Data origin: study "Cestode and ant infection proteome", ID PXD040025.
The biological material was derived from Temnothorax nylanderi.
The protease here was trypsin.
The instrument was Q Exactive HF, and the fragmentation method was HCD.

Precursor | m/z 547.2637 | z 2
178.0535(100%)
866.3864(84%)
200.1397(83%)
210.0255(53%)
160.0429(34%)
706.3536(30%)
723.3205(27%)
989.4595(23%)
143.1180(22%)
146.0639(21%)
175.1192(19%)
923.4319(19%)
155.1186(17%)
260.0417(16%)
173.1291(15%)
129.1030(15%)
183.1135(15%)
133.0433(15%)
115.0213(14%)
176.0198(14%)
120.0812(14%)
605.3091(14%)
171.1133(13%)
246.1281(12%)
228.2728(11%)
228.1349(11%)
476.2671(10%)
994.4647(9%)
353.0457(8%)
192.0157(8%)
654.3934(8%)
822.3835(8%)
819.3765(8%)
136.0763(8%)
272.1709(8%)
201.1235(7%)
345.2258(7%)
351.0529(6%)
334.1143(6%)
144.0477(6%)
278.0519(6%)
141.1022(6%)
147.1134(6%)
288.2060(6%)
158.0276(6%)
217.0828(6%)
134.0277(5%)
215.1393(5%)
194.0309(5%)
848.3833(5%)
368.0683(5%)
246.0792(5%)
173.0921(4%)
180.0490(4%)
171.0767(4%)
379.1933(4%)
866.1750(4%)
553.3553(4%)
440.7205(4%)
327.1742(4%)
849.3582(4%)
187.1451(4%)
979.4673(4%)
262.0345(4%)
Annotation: 175.1192 [y1], 288.2060 [y2], 345.2258 [y3], 476.2671 [y4], 605.3091 [y5], 706.3536 [y6], 866.3864 [y7], 979.4673 [y8], 228.1349 [b2], 848.3833 [y7-18], 849.3582 [y7-17], 200.1397 [a2], 133.0433 [immonium C(cam)]
Best match: NIC(cam)TEMGIR [0.99]
Chemical formula: C43H76N14O15S2; Matched intensity: 31%; Backbone bonds with an ion: 8 of 8